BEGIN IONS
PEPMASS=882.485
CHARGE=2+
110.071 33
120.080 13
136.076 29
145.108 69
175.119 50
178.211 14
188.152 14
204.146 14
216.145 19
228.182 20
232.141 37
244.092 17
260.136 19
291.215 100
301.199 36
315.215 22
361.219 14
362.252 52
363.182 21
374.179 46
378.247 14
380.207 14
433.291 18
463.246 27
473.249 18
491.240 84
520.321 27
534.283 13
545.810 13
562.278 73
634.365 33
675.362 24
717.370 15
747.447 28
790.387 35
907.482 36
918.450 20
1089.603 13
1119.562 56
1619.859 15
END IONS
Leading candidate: (+144.10)-DIK(+144.10)PDNFLMGIGR [probable]
Modified residues: an iTRAQ 4-plex tag on the N-terminus and an iTRAQ 4-plex tag on K3; Calculated monoisotopic mass: 1762.9644 Da; Share of listed intensity explained: 23%; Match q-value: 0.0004; Neutral mass: 1762.955 Da
Annotated peaks:
ion	m/z
F immonium	120.080
tag ion	145.108
y1	175.119
y2	232.141
b1	260.136
y8	907.482
y10	1119.562

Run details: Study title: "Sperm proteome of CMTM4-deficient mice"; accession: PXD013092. Organism: Mus musculus. Recorded for this sample: material: sperm; itraq mix: Cmtm4 knockout and wild type. The protein sample was treated with trypsin for digestion. The experiment used Q Exactive as its mass spectrometer.